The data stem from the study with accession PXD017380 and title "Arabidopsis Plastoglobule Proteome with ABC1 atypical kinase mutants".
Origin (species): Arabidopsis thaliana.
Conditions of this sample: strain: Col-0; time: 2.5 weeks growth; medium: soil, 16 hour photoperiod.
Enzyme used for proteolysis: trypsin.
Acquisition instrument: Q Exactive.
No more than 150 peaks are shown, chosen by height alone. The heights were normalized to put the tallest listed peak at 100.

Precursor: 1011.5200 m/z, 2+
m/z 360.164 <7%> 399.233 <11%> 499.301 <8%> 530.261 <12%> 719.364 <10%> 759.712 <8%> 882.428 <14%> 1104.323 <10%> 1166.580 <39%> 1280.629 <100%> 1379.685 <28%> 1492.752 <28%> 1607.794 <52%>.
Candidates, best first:
  MIAVDLVNGQVYENTEVK (0.90)
Modifications: none
Elemental formula: C88H144N22O30S
Intensity explained: 86%
Bonds covered: 7 of 17
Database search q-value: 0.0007
Observed mass: 2021.025 Da
Peptide ends: one end was not made by the enzyme
Order not fixed by the main ion series: M1-V4, G9-V11, E13-K18
Annotated peaks:
- 1280.629: y_11
- 1607.794: y_14
- 1166.580: y_10
- 1492.752: y_13
- 1379.685: y_12
- 882.428: y_7
- 530.261: b_5
- 719.364: y_6